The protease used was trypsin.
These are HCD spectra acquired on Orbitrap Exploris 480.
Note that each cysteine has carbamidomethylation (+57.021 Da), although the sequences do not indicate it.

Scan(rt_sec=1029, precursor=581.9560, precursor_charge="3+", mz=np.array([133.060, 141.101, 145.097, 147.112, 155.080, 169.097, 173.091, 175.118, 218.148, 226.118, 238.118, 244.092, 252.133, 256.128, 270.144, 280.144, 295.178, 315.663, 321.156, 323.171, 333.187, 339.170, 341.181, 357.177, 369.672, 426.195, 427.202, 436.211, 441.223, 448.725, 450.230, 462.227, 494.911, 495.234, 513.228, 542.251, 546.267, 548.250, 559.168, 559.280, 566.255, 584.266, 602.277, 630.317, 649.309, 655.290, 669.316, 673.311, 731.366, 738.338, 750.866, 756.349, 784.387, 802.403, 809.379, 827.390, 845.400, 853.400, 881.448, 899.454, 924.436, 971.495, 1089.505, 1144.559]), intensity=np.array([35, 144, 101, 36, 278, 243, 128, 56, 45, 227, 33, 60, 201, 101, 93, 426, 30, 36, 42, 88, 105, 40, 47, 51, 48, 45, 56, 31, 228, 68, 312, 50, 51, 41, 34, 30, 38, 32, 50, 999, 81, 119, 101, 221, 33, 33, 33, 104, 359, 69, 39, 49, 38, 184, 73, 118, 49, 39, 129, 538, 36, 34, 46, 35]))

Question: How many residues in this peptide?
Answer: The peptide is 19 residues long.

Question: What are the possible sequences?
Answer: ATAPASTSSAPATAPEASR
Match confidence: very strong
Runners-up: none found

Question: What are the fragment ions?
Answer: AP-CO internal at 141.101; a2 at 145.097; b2-H2O at 155.080; AP internal at 169.097; b2 at 173.091; y1 at 175.118; b3-H2O at 226.118; PAS-H2O internal at 238.118; TAP-H2O internal at 252.133; PAS internal at 256.128; TAP internal at 270.144; y5^2 at 280.144; y6^2 at 315.663; b4-H2O at 323.171; y3 at 333.187; b4 at 341.181; y7-H2O^2 at 357.177; y9-H2O^2 at 441.223; y9^2 at 450.230; y4 at 462.227; y5-NH3 at 542.251; y5 at 559.280; y6 at 630.317; b8-H2O at 669.316; y7 at 731.366; y16^2 at 750.866; b9-H2O at 756.349; y8-H2O at 784.387; y8 at 802.403; b10-H2O at 827.390; b10 at 845.400; y9-H2O at 881.448; y9 at 899.454; b11-H2O at 924.436; y12 at 1144.559

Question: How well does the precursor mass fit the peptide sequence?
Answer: The error is +1.5 ppm, given a calculated m/z of 581.9551.

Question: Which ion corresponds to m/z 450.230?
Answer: The m/z 450.230 peak is y9^2, meaning the last 9 residues (PATAPEASR), charge 2+.